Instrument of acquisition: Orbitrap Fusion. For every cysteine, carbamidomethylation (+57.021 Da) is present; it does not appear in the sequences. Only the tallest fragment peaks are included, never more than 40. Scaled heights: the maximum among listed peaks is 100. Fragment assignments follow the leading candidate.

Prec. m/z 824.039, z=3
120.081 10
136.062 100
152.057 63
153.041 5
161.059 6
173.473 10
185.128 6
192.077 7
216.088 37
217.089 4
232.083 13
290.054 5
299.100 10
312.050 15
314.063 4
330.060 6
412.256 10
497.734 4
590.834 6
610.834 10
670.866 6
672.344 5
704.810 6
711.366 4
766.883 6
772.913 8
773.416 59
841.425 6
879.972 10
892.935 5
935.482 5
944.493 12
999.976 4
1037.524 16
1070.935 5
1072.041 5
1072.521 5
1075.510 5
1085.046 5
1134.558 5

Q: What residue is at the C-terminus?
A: Arginine [R].

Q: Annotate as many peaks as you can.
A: 773.416 [y13++], 1037.524 [y18++], 944.493 [y16++], 610.834 [y10++], 879.972 [y15++], 299.100 [b3-H3PO4], 412.256 [y3], 185.128 [y1], 1072.041 [y19-H3PO4++], 935.482 [y16-H2O++], 711.366 [y6]

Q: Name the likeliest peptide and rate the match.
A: NDS[Phospho]GEENVPLDLTR[Label:13C(6)15N(4)]EPSDNLR[Label:13C(6)15N(4)]
Conf.: confident

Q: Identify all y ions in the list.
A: y1, y3, y6, y10, y13, y15, y16 and y18.

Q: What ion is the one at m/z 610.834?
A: The identity of the m/z 610.834 peak is y10++: the last 10 residues (LTREPSDNLR), charge 2+.

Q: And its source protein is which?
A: Rapamycin-insensitive companion of mTOR (RICTOR, Q6R327), residues 19 to 39.